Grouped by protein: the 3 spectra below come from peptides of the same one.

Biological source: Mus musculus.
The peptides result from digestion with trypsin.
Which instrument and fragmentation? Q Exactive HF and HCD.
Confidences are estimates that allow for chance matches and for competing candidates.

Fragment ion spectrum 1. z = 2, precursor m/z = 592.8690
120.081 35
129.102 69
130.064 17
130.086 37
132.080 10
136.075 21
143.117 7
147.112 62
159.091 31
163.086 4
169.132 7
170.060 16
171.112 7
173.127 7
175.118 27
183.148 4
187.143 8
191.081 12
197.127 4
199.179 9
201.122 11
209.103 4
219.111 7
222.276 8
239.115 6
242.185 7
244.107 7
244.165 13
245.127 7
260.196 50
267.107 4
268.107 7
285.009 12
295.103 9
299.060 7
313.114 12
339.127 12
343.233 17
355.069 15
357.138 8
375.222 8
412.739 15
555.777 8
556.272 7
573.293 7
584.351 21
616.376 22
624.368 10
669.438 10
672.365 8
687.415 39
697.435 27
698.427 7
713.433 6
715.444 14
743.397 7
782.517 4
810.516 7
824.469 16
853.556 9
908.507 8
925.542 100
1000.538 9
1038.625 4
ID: RVQSLILDLK
Estimated confidence: 0.98
Runners-up: none
Peak annotations:
120.081 35 unassigned
129.102 69 y1-18
130.064 17 unassigned
130.086 37 y1-17
132.080 10 unassigned
136.075 21 unassigned
143.117 7 unassigned
147.112 62 y1
159.091 31 unassigned
163.086 4 unassigned
169.132 7 unassigned
170.060 16 unassigned
171.112 7 unassigned
173.127 7 unassigned
175.118 27 unassigned
183.148 4 unassigned
187.143 8 unassigned
191.081 12 unassigned
197.127 4 unassigned
199.179 9 unassigned
201.122 11 unassigned
209.103 4 unassigned
219.111 7 unassigned
222.276 8 unassigned
239.115 6 unassigned
242.185 7 y2-18
244.107 7 unassigned
244.165 13 unassigned
245.127 7 unassigned
260.196 50 y2
267.107 4 unassigned
268.107 7 unassigned
285.009 12 unassigned
295.103 9 unassigned
299.060 7 unassigned
313.114 12 unassigned
339.127 12 unassigned
343.233 17 unassigned
355.069 15 unassigned
357.138 8 unassigned
375.222 8 y3
412.739 15 unassigned
555.777 8 unassigned
556.272 7 unassigned
573.293 7 unassigned
584.351 21 b5
616.376 22 unassigned
624.368 10 unassigned
669.438 10 a6
672.365 8 unassigned
687.415 39 unassigned
697.435 27 b6
698.427 7 unassigned
713.433 6 unassigned
715.444 14 unassigned
743.397 7 unassigned
782.517 4 a7
810.516 7 b7
824.469 16 unassigned
853.556 9 unassigned
908.507 8 unassigned
925.542 100 b8
1000.538 9 unassigned
1038.625 4 b9

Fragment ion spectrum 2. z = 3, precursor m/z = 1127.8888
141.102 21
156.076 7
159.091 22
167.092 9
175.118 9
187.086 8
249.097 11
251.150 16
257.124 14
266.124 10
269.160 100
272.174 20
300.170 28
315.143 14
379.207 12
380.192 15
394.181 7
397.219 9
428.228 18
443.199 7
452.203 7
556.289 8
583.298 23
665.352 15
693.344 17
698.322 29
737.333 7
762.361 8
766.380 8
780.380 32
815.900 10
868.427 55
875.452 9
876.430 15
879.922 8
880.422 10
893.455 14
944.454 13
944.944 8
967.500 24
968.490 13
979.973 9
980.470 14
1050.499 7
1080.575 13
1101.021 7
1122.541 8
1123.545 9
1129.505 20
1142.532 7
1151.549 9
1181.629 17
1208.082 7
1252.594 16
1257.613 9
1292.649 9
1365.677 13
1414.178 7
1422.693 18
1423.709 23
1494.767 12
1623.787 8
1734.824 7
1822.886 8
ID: LWQQHSITEEIGHAQEANQTLVGIDWQHL
Estimated confidence: 0.99
Runners-up: none
Peak annotations:
141.102 21 unassigned
156.076 7 unassigned
159.091 22 Imm-W
167.092 9 unassigned
175.118 9 unassigned
187.086 8 unassigned
249.097 11 unassigned
251.150 16 y2-18
257.124 14 QQ internal
266.124 10 QH internal
269.160 100 y2
272.174 20 a2
300.170 28 b2
315.143 14 WQ internal
379.207 12 y3-18
380.192 15 y3-17
394.181 7 QQH internal
397.219 9 y3
428.228 18 b3
443.199 7 WQQ internal
452.203 7 WQH internal
556.289 8 b4
583.298 23 y4
665.352 15 a5
693.344 17 b5
698.322 29 y5
737.333 7 unassigned
762.361 8 b6-18
766.380 8 unassigned
780.380 32 b6
815.900 10 b14(2+)
868.427 55 y7
875.452 9 b7-18
876.430 15 y15(2+)
879.922 8 b15(2+)
880.422 10 b15(2+)+i
893.455 14 b7
944.454 13 b16(2+)
944.944 8 unassigned
967.500 24 y8
968.490 13 unassigned
979.973 9 b17(2+)
980.470 14 y17(2+)
1050.499 7 unassigned
1080.575 13 y9
1101.021 7 b19(2+)
1122.541 8 unassigned
1123.545 9 b9
1129.505 20 unassigned
1142.532 7 b20-18(2+)
1151.549 9 b20(2+)
1181.629 17 y10
1208.082 7 b21(2+)
1252.594 16 b10
1257.613 9 b22(2+)
1292.649 9 y11-17
1365.677 13 b11
1414.178 7 unassigned
1422.693 18 b12
1423.709 23 y12
1494.767 12 y13
1623.787 8 y14
1734.824 7 y15-17
1822.886 8 y16

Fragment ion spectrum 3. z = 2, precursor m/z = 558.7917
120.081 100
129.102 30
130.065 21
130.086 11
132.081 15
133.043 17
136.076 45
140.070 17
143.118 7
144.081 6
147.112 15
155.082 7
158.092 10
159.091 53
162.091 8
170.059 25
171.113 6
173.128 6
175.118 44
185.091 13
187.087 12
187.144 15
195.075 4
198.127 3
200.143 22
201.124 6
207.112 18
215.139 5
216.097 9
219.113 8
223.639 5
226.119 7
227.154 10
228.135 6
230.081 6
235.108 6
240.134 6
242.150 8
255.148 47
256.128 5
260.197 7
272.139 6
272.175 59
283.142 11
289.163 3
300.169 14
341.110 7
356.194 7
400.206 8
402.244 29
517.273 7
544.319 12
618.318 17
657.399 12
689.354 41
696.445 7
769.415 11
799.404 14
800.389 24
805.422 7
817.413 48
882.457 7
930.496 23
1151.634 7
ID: WLQATDLNR
Estimated confidence: 0.99
Runners-up: none
Peak annotations:
120.081 100 unassigned
129.102 30 unassigned
130.065 21 unassigned
130.086 11 unassigned
132.081 15 unassigned
133.043 17 unassigned
136.076 45 unassigned
140.070 17 unassigned
143.118 7 unassigned
144.081 6 unassigned
147.112 15 unassigned
155.082 7 unassigned
158.092 10 y1-17
159.091 53 Imm-W
162.091 8 unassigned
170.059 25 unassigned
171.113 6 unassigned
173.128 6 unassigned
175.118 44 y1
185.091 13 unassigned
187.087 12 unassigned
187.144 15 unassigned
195.075 4 unassigned
198.127 3 unassigned
200.143 22 unassigned
201.124 6 unassigned
207.112 18 unassigned
215.139 5 unassigned
216.097 9 unassigned
219.113 8 unassigned
223.639 5 unassigned
226.119 7 unassigned
227.154 10 unassigned
228.135 6 unassigned
230.081 6 unassigned
235.108 6 unassigned
240.134 6 unassigned
242.150 8 unassigned
255.148 47 unassigned
256.128 5 unassigned
260.197 7 unassigned
272.139 6 unassigned
272.175 59 a2
283.142 11 unassigned
289.163 3 y2
300.169 14 b2
341.110 7 unassigned
356.194 7 unassigned
400.206 8 y7-18(2+)
402.244 29 y3
517.273 7 y4
544.319 12 unassigned
618.318 17 y5
657.399 12 unassigned
689.354 41 y6
696.445 7 unassigned
769.415 11 unassigned
799.404 14 y7-18
800.389 24 y7-17
805.422 7 unassigned
817.413 48 y7
882.457 7 unassigned
930.496 23 y8
1151.634 7 unassigned

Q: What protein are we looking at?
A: E3 ubiquitin-protein ligase UBR2 (Ubr2, Q6WKZ8).